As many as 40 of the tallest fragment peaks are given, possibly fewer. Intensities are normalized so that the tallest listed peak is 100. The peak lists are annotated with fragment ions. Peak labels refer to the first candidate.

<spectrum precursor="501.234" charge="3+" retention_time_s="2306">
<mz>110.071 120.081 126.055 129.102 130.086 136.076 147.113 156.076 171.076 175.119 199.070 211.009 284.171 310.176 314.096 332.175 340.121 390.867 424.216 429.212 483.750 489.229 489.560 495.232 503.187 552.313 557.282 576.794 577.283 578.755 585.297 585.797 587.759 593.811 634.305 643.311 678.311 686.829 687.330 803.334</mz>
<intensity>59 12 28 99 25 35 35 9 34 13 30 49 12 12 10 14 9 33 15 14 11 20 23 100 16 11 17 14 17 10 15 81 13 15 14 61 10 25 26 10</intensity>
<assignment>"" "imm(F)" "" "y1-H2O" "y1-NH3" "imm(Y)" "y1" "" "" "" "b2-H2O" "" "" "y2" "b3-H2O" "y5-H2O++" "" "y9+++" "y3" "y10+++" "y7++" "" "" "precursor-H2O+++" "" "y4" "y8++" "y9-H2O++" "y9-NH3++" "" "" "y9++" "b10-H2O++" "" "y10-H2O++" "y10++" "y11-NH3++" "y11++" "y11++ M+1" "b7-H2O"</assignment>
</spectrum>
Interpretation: ESDGFREEKNYK
Match confidence: 99%
Modified residues: none | Elemental formula: C64H96N18O24 | Share of listed intensity explained: 71% | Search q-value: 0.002 | Precursor neutral mass: 1500.680 Da

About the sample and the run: Species in the dataset: Homo sapiens and Mus musculus. The peptides come from proteins digested with trypsin. Mass spectrometer used: Q Exactive.